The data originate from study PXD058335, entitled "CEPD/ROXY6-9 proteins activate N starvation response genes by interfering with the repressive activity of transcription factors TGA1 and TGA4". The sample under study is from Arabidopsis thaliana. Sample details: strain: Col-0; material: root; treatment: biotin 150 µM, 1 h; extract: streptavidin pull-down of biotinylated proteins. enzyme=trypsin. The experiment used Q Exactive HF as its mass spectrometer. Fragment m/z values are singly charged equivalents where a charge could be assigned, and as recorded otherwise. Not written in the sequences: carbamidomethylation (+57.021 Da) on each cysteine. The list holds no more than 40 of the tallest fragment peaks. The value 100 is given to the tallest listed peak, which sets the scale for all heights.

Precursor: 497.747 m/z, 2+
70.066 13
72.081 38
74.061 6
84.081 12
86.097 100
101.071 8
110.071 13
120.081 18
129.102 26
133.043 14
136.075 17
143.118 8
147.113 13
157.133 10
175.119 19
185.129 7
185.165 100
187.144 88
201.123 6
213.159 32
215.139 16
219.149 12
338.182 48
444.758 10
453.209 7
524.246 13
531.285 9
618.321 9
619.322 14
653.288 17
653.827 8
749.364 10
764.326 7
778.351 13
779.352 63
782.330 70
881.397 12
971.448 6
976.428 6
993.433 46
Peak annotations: immonium V 72.081, immonium L/I 86.097, immonium Y 136.075, y1 175.119, a2 185.165, b2 213.159, y2 338.182, y3 453.209, y4 524.246, y5 653.288, y6-H2O 764.326, y6 782.330, y7 881.397
Candidates:
1. LVEEADYR | secure, 99%
Calculated mass: 993.4767 Da
Share of listed intensity explained: 51%
Cleavages seen: 7 of 7